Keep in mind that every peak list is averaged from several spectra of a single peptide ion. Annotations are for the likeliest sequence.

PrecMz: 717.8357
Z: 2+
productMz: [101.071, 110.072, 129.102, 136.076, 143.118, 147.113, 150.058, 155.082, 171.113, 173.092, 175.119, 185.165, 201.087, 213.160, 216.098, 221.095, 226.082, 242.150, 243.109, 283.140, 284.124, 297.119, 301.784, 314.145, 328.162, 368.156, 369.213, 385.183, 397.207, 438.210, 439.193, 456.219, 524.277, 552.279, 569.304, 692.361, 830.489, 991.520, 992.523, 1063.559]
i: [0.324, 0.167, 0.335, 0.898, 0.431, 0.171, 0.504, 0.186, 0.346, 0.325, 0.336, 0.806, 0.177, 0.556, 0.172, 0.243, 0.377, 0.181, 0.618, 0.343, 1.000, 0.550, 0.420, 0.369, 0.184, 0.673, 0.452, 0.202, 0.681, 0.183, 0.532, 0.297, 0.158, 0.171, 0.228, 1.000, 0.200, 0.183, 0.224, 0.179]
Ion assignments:
150.058: y1 +M
221.095: y2 +A
243.109: b2 +QN
314.145: b3 +A
385.183: b4 +A
456.219: b5 +A
569.304: b6 +I
226.082: b2-NH3
297.119: b3-NH3
368.156: b4-NH3
438.210: b5-H2O
439.193: b5-NH3
552.279: b6-NH3
101.071: a1
328.162: internal NAAA
Sequences that fit: {"QNAAAITNSTNQAM": "99%"}
Mods: none
Chemical formula: C56H95N19O23S
Bond coverage: 7 of 13
Source protein: HTH-type transcriptional regulator GalS (galS, P25748)
Position in protein: 333-346
Taxon: Escherichia coli

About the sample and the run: Source species: Escherichia coli. The fragmentation method was HCD.